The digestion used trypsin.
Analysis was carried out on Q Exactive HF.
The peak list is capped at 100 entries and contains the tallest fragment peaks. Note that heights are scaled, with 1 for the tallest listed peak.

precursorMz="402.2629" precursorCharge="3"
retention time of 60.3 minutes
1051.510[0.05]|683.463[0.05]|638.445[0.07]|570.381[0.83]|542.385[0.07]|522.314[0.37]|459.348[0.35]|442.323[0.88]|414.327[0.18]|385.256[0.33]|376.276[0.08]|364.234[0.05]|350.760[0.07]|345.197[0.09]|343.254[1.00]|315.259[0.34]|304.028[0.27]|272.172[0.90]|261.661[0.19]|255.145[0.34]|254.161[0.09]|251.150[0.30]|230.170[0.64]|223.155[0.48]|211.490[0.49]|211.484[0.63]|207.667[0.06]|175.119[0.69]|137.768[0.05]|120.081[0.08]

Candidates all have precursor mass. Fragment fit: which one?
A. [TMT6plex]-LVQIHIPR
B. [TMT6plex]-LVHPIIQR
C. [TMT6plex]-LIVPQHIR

Answer: A ([TMT6plex]-LVQIHIPR). Matched fragment ions of the b and y series: 9 for A, 3 for B and 2 for C.

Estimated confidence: 99%
Ions assigned: 343.254 b1, 272.172 y2, 442.323 b2, 570.381 b3, 175.119 y1, 230.170 whole tag, 223.155 internal IH-CO, 522.314 y4, 315.259 a1, 255.145 y2-NH3, 385.256 y3, 251.150 internal IH, 261.661 y4(2+), 414.327 a2, 254.161 y2-H2O, 542.385 a3, 683.463 b4, 364.234 internal IHI